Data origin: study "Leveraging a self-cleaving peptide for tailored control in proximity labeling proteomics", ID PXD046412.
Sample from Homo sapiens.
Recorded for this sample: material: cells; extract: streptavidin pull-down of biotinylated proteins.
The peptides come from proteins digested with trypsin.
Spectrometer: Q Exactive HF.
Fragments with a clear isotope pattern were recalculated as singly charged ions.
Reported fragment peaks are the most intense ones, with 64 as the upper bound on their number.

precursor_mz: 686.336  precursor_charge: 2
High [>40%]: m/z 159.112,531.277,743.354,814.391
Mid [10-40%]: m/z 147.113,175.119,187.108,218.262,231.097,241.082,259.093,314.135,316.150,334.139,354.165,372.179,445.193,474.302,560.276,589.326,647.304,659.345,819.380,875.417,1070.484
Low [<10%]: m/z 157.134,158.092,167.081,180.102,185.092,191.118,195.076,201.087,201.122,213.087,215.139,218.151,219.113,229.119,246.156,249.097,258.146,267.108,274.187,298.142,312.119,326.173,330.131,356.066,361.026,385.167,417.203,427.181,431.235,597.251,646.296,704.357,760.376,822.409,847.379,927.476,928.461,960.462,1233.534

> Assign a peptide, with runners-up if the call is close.
* SVEEIAPDPSEAK, 0.99

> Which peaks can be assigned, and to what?
531.28 y5
743.35 y7
159.11 a2
814.39 y8
259.09 internal EE
187.11 b2
445.19 b4
241.08 internal EE-H2O
316.15 b3
372.18 y7++
314.14 internal PSE
147.11 y1
231.10 internal EE-CO
213.09 internal PD
218.15 y2
201.09 internal EA
927.48 y9
597.25 internal PDPSEA
427.18 b4-H2O
167.08 internal PS-H2O
298.14 b3-H2O
201.12 y2-NH3
646.30 y6
185.09 internal PS
229.12 internal VE
417.20 y4-NH3

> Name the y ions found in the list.
y1, y2, y5, y6, y7, y8 and y9.

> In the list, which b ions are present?
b2, b3 and b4.